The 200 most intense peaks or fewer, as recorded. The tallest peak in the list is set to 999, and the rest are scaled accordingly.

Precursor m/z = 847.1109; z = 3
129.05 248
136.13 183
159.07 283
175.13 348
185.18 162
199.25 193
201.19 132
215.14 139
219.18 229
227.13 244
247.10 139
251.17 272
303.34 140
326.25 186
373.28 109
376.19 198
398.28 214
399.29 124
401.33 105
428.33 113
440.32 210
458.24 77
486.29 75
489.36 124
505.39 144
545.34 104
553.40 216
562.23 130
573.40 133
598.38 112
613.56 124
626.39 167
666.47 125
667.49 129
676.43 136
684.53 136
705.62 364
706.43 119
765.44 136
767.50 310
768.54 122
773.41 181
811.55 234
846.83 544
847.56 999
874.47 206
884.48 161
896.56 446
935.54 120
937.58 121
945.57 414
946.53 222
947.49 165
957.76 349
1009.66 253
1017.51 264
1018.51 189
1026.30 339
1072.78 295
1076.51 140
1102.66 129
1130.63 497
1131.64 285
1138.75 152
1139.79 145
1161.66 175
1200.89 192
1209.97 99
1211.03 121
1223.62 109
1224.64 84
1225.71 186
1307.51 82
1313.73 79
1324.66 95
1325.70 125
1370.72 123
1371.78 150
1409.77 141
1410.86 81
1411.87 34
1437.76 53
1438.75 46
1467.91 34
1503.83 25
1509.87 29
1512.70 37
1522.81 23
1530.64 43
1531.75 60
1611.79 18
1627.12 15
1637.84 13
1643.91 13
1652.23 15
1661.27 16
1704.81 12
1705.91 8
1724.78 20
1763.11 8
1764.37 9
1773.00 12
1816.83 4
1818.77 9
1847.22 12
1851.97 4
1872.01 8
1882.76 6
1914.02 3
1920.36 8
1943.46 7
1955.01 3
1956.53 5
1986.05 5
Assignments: 1130.63: b9, 896.56: y7, 705.62: y12(2+), 957.76: y16(2+), 175.13: y1, 1026.30: y17(2+), 767.50: y6, 1131.64: b9 iso1, 1017.51: b8, 1009.66: y8, 219.18: a2, 553.40: y4, 440.32: y3, 376.19: b3, 1018.51: b8 iso1, 1225.71: y10, 773.41: b6, 626.39: b5, 1138.75: y9, 505.39: y8(2+), 1409.77: y12, 303.34: y2, 247.10: b2, 684.53: y17(3+), 765.44: y19(3+), 1102.66: a9, 666.47: y5, 489.36: b4, 613.56: y10(2+), 768.54: y6 iso1, 937.58: b16(2+), 598.38: a5, 1410.86: y12 iso1, 1530.64: b13, 1512.70: b13-H2O, 1522.81: y13, 1643.91: b14, 1773.00: b15, 1914.02: y16
First choice: FVELHFDELPSSELETILHKR
P(correct): 99%
PTMs: none
Chemical formula: C116H179N29O35
Monoisotopic mass: 2538.3118 Da
Error: -0.4 ppm
Share of listed intensity explained: 44%
Bonds covered: 17 of 20
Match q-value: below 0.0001
From protein: Midasin (MDN1, Q9NU22)
Species: Homo sapiens
Neutral mass: 2538.311 Da

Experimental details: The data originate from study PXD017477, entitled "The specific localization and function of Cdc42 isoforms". Biological source: Homo sapiens. Sample details: strain: HEK; material: cell lysate; extract: GFP-Trap immunoprecipitation, on-bead trypsin/LysC digest; time: 2 days after transfection. Proteins were proteolysed with trypsin. Recorded with HCD fragmentation (instrument: Orbitrap Fusion). Fragments were measured at unit resolution, so match them within 0.5 m/z.